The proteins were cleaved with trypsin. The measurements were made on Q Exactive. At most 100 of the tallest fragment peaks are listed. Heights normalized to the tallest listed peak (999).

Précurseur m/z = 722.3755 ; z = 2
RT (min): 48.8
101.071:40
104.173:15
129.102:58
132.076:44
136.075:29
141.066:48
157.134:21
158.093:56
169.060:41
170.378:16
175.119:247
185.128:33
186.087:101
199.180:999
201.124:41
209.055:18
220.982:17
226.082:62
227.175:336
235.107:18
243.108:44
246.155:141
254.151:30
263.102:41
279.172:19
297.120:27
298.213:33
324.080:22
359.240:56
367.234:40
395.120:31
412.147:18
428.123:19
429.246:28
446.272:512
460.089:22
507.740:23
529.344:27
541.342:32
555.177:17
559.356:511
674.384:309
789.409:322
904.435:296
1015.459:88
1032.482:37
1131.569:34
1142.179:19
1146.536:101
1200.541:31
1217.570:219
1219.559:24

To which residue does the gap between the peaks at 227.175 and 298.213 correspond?
The residue mass of alanine (A) is 71.037, which matches the gap of 71.038.

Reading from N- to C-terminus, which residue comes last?
R, that is, arginine.

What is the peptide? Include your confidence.
LIANQDDDISLAR
Match probability: 99%

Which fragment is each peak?
175.119	y_1+
246.155	y_2+
359.240	y_3+
446.272	y_4+
559.356	y_5+
674.384	y_6+
789.409	y_7+
904.435	y_8+
1146.536	y_10+
1217.570	y_11+
227.175	b_2+
298.213	b_3+
158.093	y_1-NH3+
429.246	y_4-NH3+
541.342	y_5-H2O+
1015.459	y_9-NH3+
507.740	y_9-H2O++
1200.541	y_11-NH3+
199.180	a_2+
157.134	internal-IA-CO
185.128	internal-IA
186.087	internal-AN
201.124	internal-IS
243.108	internal-NQ
101.071	immonium Q

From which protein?
ATP-dependent DNA helicase (pcrA, A0A0B6AB41), residues 401 to 413.